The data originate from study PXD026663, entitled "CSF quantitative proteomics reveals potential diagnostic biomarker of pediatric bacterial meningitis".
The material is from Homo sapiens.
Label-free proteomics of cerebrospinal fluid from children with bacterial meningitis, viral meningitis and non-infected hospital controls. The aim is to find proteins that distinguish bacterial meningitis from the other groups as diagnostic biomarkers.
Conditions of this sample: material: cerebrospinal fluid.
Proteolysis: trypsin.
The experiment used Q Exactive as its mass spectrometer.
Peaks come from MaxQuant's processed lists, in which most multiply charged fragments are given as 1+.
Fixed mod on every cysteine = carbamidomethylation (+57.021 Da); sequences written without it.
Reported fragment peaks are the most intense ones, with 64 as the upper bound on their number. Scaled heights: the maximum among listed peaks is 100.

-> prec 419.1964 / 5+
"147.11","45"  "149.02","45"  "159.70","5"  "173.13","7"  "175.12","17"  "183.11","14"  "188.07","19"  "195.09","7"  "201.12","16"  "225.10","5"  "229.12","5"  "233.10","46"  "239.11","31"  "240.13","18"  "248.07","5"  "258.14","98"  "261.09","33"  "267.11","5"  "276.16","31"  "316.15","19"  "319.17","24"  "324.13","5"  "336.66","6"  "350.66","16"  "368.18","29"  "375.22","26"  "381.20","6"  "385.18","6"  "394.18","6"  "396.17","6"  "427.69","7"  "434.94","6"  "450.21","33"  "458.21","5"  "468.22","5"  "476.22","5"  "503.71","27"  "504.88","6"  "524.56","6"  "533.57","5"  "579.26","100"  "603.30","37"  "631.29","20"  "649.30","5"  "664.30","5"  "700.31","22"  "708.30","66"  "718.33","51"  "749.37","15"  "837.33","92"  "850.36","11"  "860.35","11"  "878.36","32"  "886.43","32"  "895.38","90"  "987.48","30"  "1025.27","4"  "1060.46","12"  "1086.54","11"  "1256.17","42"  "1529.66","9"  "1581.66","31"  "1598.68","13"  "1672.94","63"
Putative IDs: {"SHRSYSCQVTHEGSTVEK": "99%"}
Precursor mass error: +0.8 ppm
Explained intensity: 43%
Backbone bonds with an ion: 13 of 17
Precursor neutral mass: 2090.946 Da
Ions assigned: 147.11 y1, 173.13 int. VT-CO, 183.11 int. VT-H2O, 201.12 int. VT, 225.10 b2, 229.12 int. VE, 239.11 int. TH, 248.07 int. SC, 258.14 y2-H2O, 267.11 int. HE, 276.16 y2, 316.15 b5²⁺, 350.66 b6-H2O²⁺, 375.22 y3, 381.20 b3, 503.71 b8²⁺, 603.30 y6-NH3, 631.29 b5, 700.31 b6-H2O, 718.33 b6, 749.37 y7, 850.36 b15-H2O²⁺, 860.35 b7-H2O, 878.36 b7, 886.43 y8, 987.48 y9, 1086.54 y10, 1529.66 b13, 1598.68 b14-H2O